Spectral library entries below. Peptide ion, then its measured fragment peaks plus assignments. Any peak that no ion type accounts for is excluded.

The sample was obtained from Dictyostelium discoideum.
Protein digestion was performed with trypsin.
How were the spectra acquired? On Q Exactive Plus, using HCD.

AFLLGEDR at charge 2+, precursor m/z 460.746
158.092 104 y1-NH3
171.113 58 int LG
175.119 472 y1
187.072 36 int GE
191.118 976 a2
199.181 184 int LL-CO
219.113 905 b2
227.176 68 int LL
233.165 78 int FL-CO
261.159 76 int FL
273.119 67 y2-NH3
290.146 229 y2
332.197 518 b3
351.694 148 y6 2+
445.281 111 b4
476.210 979 y4
589.294 999 y5
702.379 853 y6
Assignment confidence: confident, 99%

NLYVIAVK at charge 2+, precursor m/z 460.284
129.103 99 y1-H2O
130.087 90 y1-NH3
136.076 252 immonium Y
143.118 29 int AV-CO
147.113 167 y1
171.113 14 int AV
185.129 59 int IA
185.165 38 int VI-CO
200.139 999 a2
211.107 22 b2-NH3
213.160 66 int VI
228.134 298 b2
228.171 17 y2-H2O
235.144 129 int YV-CO
246.181 112 y2
249.160 40 int LY-CO
263.139 162 int YV
277.154 23 int LY
284.197 103 int VIA
317.218 158 y3
373.185 26 b3-H2O
376.223 101 int LYV
383.267 16 int VIAV
391.198 86 b3
403.262 32 y7 2+
430.303 170 y4
447.260 99 int YVIA
451.278 31 prec-H2O 2+
451.772 78 prec-NH3 2+
529.371 253 y5
692.434 855 y6
805.518 32 y7
Assignment confidence: confident, 99%